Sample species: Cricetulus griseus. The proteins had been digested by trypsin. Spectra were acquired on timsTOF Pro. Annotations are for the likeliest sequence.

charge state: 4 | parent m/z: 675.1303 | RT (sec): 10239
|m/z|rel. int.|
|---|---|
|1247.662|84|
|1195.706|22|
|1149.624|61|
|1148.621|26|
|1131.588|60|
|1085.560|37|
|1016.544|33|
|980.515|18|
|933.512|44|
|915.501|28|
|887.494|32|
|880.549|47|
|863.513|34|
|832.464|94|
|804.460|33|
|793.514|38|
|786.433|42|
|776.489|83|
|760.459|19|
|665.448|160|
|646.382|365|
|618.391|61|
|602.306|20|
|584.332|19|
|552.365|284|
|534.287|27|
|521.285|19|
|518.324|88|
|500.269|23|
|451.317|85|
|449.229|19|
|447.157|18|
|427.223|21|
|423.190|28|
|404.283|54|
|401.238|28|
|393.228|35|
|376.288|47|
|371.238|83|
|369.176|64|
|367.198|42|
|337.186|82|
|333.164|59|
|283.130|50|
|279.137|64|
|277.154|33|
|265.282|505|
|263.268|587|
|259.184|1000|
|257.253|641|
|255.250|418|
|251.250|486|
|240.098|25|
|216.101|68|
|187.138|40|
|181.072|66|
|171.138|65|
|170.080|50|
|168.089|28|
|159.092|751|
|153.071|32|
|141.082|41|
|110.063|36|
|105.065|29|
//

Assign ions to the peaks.
159.092: immonium W, 646.382: b3, 552.365: y2, 665.448: y3, 832.464: b4, 518.324: b2, 451.317: y1, 1247.662: b8, 776.489: y4-17, 618.391: a3, 1131.588: b7-17, 404.283: b1, 376.288: a1, 880.549: y5, 933.512: b5, 793.514: y4, 863.513: y5-17, 1016.544: b6-18, 915.501: b5-18, 1148.621: b7

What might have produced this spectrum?
[TMTpro]-VNQWTTNVVEQTLSQLTK[TMTpro] [99%]